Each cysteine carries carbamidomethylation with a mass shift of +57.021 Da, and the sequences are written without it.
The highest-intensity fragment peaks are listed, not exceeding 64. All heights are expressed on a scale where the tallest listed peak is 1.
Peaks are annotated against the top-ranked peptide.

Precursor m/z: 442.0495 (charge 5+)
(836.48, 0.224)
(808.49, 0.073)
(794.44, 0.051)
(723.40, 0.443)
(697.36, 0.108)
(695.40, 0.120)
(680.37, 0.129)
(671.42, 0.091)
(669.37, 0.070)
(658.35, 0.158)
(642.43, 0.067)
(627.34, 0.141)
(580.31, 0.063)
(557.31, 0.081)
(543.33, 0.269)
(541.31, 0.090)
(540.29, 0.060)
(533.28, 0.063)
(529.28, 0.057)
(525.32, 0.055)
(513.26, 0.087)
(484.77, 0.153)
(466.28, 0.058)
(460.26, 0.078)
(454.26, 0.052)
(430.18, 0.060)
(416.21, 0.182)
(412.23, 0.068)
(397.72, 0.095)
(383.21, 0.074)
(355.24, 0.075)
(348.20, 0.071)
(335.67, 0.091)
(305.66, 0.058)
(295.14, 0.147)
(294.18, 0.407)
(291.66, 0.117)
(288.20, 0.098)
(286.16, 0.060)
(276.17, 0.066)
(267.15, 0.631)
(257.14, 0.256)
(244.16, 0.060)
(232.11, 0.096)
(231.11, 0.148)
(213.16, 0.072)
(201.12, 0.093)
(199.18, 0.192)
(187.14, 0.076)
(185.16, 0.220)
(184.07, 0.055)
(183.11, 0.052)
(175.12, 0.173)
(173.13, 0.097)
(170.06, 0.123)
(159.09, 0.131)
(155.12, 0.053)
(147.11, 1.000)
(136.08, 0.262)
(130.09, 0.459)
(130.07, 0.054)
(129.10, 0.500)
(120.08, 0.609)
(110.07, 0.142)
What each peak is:
y1 +K 147.11
b3 +CVR 416.21
b4 +P 513.26
b4++ 257.14
b5++ +P 305.66
b6 +I 723.40
b7 +I 836.48
y1-H2O 129.10
y1-NH3 130.09
y4-H2O 460.26
y5-H2O 557.31
y9-H2O++ 484.77
y10-H2O++ 541.31
y12-H2O++ 627.34
a2 232.11
a6 695.40
a7 808.49
internal SRPA 412.23
Assignment: CVRPPIIVGDISRPAPMTVK [90%]
Molecular formula: C97H168N28O26S2 | Calculated monoisotopic mass: 2205.2126 Da | Mass error: -0.7 ppm | Share of listed intensity explained: 41% | Bonds covered: 6 of 19 | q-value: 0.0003 | Protein match: 5-methyltetrahydropteroyltriglutamate--homocysteine S-methyltransferase (met-8, Q1K5P6) | Observed mass: 2205.211 Da

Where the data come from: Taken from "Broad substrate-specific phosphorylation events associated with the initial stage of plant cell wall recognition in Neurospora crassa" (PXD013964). Sample source (organism): Neurospora crassa. Enzyme: trypsin. MS instrument: Q Exactive.